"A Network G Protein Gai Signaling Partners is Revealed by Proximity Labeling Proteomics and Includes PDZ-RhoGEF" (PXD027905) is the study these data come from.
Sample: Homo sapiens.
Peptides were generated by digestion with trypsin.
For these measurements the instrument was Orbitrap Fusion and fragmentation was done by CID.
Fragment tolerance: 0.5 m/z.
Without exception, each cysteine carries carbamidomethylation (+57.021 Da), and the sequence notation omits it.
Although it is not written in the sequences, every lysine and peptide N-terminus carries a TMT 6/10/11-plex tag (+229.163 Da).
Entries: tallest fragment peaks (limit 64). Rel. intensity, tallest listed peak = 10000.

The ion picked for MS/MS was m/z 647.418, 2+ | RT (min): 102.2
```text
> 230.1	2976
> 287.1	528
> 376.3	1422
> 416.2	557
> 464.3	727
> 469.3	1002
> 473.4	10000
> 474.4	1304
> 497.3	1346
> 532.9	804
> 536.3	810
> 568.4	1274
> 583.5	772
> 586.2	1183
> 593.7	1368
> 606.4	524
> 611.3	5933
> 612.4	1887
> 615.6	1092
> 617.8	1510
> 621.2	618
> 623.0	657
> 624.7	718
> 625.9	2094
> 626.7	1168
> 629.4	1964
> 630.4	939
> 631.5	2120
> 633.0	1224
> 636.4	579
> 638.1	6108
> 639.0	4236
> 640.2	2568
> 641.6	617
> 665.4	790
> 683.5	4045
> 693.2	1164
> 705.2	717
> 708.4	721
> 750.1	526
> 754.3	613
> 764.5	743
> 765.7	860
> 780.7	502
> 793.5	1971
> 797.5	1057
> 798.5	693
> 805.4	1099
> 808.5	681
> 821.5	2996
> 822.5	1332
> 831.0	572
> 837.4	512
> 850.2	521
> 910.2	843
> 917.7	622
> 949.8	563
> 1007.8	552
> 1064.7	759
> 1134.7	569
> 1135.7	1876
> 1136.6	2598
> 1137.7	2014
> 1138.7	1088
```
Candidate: GPLNPLPK
Assignment confidence: 99%
Alternatives: none in contention
Chemical formula: C55[13C]8H106N12[15N]2O14
Calculated mass: 1292.8222 Da
Share of listed intensity explained: 47%
Backbone bonds with an ion: 6 of 7
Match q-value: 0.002
Protein: Thrombospondin type-1 domain-containing protein 1 (THSD1, Q9NS62)
Protein's organism: Homo sapiens
Precursor neutral mass: 1292.821 Da
Peaks accounted for:
y(2): 473.4
precursor-H2O(2+): 638.1
b(4): 611.3
y(4): 683.5
b(6): 821.5
a(6): 793.5
b(4)+i: 612.4
y(1): 376.3
b(3): 497.3
b(6)+i: 822.5
y(2)+i: 474.4
y(3)-H2O: 568.4
y(5): 797.5
a(3): 469.3
y(4)-H2O: 665.4
b(5): 708.4
y(5)+i: 798.5
y(7): 1007.8
b(1): 287.1